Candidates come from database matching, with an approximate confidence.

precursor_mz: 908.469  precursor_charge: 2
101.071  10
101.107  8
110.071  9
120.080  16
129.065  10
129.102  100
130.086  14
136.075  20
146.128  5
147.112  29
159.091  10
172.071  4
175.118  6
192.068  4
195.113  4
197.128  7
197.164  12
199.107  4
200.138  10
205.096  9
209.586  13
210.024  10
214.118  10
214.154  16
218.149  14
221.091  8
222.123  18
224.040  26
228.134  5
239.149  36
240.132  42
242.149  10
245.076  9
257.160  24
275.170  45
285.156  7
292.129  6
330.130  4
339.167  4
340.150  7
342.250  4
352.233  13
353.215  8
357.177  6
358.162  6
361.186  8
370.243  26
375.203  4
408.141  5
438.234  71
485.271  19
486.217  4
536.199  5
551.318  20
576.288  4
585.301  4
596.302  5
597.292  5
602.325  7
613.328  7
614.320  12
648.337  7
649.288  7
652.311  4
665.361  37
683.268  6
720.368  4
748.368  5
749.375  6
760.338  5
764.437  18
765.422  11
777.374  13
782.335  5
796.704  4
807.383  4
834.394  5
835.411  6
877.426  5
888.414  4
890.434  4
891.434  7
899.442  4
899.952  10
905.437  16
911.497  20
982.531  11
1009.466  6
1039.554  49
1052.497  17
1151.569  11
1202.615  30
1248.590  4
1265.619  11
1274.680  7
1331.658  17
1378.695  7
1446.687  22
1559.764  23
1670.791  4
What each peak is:
  147.112 y(1)
  218.149 y(2)
  275.170 y(3)
  438.234 y(4)
  551.318 y(5)
  665.361 y(6)
  911.497 y(8)
  982.531 y(9)
  1039.554 y(10)
  1202.615 y(11)
  1331.658 y(12)
  1446.687 y(13)
  1559.764 y(14)
  257.160 b(2)
  370.243 b(3)
  485.271 b(4)
  777.374 b(6)
  834.394 b(7)
  905.437 b(8)
  1052.497 b(9)
  1151.569 b(10)
  576.288 b(10)++
  1265.619 b(11)
  1378.695 b(12)
  835.411 b(15)++
  129.102 y(1)-H2O
  130.086 y(1)-NH3
  200.138 y(2)-H2O
  648.337 y(6)-NH3
  1670.791 y(15)-NH3
  239.149 b(2)-H2O
  240.132 b(2)-NH3
  352.233 b(3)-H2O
  353.215 b(3)-NH3
  596.302 b(5)-H2O
  888.414 b(8)-NH3
  1248.590 b(11)-NH3
  101.107 a(1)
  342.250 a(3)
  749.375 a(6)
  899.952 precursor-NH3++
  129.065 int(GA)
  214.118 int(VN)
  214.154 int(QI-CO)
  221.091 int(YG)
  228.134 int(NI)
  242.149 int(QI)
  245.076 int(DE)
  292.129 int(YGA)
  340.150 int(IDE-H2O)
  357.177 int(QID)
  358.162 int(IDE)
  361.186 int(FVN)
  375.203 int(GAFV)
  408.141 int(DEY)
  486.217 int(QIDE)
  101.071 immonium Q
  120.080 immonium F
  136.075 immonium Y
Suggested sequence: KQIDEYGAFVNIYGAK [very strong, 99%]
Mods: none | Chemical formula: C84H126N20O25 | Monoisotopic mass: 1814.9203 Da | Share of listed intensity explained: 77% | Cleavages seen: 14 of 15 | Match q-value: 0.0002 | Precursor neutral mass: 1814.923 Da

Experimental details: Digestion protease: trypsin. For these measurements the instrument was Q Exactive HF.